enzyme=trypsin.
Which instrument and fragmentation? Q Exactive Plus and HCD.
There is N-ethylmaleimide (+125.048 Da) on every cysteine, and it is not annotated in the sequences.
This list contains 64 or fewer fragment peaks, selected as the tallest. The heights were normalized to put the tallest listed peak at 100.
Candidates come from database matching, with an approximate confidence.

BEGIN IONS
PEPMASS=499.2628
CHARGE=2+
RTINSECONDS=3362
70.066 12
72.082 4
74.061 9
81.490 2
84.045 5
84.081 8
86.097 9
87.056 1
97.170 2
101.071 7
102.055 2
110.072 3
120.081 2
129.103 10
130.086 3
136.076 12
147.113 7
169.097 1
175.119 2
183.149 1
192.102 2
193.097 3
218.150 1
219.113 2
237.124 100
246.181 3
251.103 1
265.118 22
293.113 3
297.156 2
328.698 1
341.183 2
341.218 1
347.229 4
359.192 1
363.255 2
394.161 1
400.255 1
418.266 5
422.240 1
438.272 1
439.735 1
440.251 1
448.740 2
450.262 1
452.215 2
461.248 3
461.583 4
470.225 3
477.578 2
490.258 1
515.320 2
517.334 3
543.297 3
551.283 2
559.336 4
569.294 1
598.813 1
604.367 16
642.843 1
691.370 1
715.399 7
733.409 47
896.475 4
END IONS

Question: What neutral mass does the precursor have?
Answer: It comes to 996.511 Da, via (m/z − 1.00728) × 2.

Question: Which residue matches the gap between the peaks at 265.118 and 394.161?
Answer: For a gap of 129.043, the match is glutamate (E), with residue mass 129.043.

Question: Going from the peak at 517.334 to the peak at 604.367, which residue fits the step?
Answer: Spacing 87.033 -> serine (S), residue mass 87.032.

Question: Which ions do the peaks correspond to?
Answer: 237.124 (a2); 733.409 (y7); 265.118 (b2); 604.367 (y6); 136.076 (Imm-Y); 129.103 (y1-H2O); 74.061 (a1); 84.081 (Imm-K-NH3); 147.113 (y1); 715.399 (y7-H2O); 84.045 (Imm-E-H2O); 418.266 (y4); 896.475 (y8); 72.082 (Imm-V); 347.229 (y3); 293.113 (internal YE); 130.086 (y1-NH3); 517.334 (y5); 246.181 (y2); 448.740 (y8++); 102.055 (Imm-E); 400.255 (y4-H2O); 394.161 (b3); 439.735 (y8-H2O++); 359.192 (internal SVAT); 490.258 (precursor-H2O++)

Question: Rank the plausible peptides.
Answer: TYESVATVK
Confidence: 99%
Other possibilities: none in contention

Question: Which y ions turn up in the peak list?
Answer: y1, y2, y3, y4, y5, y6, y7 and y8.

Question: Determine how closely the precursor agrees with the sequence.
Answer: By calculation the m/z is 499.2637, which means an error of -1.7 ppm.

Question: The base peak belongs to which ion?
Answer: At m/z 237.124: a2, corresponding to the first 2 residues (TY), charge 1+, minus CO.